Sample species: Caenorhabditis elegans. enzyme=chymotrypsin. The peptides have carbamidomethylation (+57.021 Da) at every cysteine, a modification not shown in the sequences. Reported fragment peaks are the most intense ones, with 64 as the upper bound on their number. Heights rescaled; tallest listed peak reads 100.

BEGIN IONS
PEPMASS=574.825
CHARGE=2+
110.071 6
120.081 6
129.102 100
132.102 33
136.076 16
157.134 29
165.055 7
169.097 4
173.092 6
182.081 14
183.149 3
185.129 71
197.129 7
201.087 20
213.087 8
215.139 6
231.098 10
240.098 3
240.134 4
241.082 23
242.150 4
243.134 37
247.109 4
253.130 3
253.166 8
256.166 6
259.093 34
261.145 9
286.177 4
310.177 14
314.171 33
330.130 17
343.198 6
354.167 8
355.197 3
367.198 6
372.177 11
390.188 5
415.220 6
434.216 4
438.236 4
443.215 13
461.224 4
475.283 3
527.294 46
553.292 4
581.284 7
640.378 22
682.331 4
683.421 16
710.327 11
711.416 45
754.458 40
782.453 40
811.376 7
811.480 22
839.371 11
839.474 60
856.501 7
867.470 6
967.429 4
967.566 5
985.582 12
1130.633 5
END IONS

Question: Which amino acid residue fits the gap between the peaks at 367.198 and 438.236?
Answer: Spacing 71.038 -> alanine (A), residue mass 71.037.

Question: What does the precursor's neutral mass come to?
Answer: In daltons, 1147.635, from (m/z − 1.00728) × 2.

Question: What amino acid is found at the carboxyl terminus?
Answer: Tyrosine, written Y.

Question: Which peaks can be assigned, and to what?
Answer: 182.081 is y(1)+ +Y, 310.177 is y(2)+ +K, 367.198 is y(3)+ +G, 438.236 is y(4)+ +A, 527.294 is b(5)+, 640.378 is b(6)+ +L, 711.416 is b(7)+ +A, 782.453 is b(8)+ +A, 839.474 is b(9)+ +G, 967.566 is b(10)+ +K, 253.166 is b(2)-NH3+, 475.283 is b(10)-H2O++, 683.421 is a(7)+, 754.458 is a(8)+, 811.480 is a(9)+, 256.166 is internal-LAA, 136.076 is imm. Y

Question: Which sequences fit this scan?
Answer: LRAADLAAGKY (confidence 99%)